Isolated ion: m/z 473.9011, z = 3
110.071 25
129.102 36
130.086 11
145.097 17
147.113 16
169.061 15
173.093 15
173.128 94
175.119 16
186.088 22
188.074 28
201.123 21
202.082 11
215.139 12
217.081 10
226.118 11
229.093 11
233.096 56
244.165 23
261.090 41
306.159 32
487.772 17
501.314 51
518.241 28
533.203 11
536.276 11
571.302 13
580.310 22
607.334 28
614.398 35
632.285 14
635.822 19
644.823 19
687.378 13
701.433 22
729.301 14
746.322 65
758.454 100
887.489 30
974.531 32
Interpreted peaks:
* 147.113 = y1 +K
* 244.165 = y2 +P
* 501.314 = y4 +TR
* 614.398 = y5 +L
* 701.433 = y6 +S
* 758.454 = y7 +G
* 887.489 = y8 +E
* 974.531 = y9 +S
* 487.772 = y9++
* 580.310 = y11++ +AN
* 644.823 = y12++ +E
* 261.090 = b2 +ME
* 533.203 = b5 +ANS
* 129.102 = y1-H2O
* 130.086 = y1-NH3
* 536.276 = y10-NH3++
* 571.302 = y11-H2O++
* 635.822 = y12-H2O++
* 233.096 = a2
* 173.128 = SL-CO internal
* 186.088 = AN internal
* 201.123 = SL internal
* 202.082 = NS internal
* 215.139 = LT internal
* 217.081 = SE internal
First choice: MEANSEGSLTRPK (confidence 0.99)
Molecular formula: C57H98N18O22S
Monoisotopic mass: 1418.6824 Da
Error: -0.6 ppm
Matched intensity: 69%
Bond coverage: 10 of 12
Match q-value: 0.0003
Neutral mass: 1418.681 Da
Specificity: one end was not made by the enzyme
Order not fixed by the main ion series: A3-N4, T10-R11

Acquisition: The study's record names Homo sapiens and Mus musculus. Conditions of this sample: strain: C57BL/6; material: cerebellum; genotype: Sacs knockout; extract: whole tissue lysate (8 M urea); method: Orbitrap Exploris 480. The digesting enzyme was trypsin. Fragmentation mode: HCD.